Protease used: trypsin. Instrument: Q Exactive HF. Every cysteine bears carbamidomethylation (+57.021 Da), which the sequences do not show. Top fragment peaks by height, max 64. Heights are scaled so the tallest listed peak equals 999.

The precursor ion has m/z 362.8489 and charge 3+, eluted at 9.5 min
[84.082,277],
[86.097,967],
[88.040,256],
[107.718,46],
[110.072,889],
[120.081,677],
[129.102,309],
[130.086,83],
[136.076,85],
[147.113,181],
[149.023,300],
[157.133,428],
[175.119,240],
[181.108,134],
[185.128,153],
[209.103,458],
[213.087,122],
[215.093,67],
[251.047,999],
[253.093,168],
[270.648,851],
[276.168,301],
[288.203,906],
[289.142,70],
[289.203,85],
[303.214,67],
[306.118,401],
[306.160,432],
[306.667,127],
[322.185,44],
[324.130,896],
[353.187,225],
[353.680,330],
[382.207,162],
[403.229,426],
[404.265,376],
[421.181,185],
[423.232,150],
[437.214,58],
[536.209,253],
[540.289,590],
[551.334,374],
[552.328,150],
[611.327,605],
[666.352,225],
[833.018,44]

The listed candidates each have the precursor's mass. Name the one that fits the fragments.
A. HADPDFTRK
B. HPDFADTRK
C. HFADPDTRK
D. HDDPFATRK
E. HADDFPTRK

Answer: A

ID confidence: near certain, 99%
Fragment matches: 84.082 K-17 immonium, 88.040 D immonium, 110.072 H immonium, 120.081 F immonium, 129.102 y1-18, 130.086 y1-17, 147.113 y1, 181.108 a2, 209.103 b2, 276.168 y4^2+, 303.214 y2, 306.118 b3-18, 324.130 b3, 382.207 y6^2+, 404.265 y3, 421.181 b4, 536.209 b5, 551.334 y4, 666.352 y5